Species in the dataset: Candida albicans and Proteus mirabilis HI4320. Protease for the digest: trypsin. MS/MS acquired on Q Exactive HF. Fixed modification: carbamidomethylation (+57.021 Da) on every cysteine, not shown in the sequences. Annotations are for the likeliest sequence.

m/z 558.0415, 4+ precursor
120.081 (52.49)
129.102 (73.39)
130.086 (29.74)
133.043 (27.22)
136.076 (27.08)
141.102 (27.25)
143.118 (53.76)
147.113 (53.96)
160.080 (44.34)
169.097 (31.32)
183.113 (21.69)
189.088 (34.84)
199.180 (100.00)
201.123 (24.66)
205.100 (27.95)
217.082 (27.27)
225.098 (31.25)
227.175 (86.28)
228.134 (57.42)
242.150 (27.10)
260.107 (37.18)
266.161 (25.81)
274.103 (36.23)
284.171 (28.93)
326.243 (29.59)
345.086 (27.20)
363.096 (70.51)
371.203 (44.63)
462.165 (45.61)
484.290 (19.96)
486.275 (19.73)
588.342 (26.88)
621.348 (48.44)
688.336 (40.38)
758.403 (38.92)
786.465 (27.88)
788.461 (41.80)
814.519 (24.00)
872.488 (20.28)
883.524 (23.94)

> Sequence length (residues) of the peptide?
The peptide is 20 residues long.

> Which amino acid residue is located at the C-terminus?
Lysine, symbol K.

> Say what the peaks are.
147.113 -> y1 +K; 284.171 -> y2 +H; 371.203 -> y3 +S; 484.290 -> y4 +L; 621.348 -> y5 +H; 758.403 -> y6 +H; 227.175 -> b2 +LL; 326.243 -> b3 +V; 486.275 -> b4 +C; 688.336 -> b6 +SD; 129.102 -> y1-H2O; 130.086 -> y1-NH3; 266.161 -> y2-H2O; 199.180 -> a2; 274.103 -> int. SEG; 345.086 -> int. CSD-H2O; 363.096 -> int. CSD; 462.165 -> int. VCSD; 133.043 -> imm C(cam)

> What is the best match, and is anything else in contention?
LLVCSDVASEGINLHHLSHK (firm)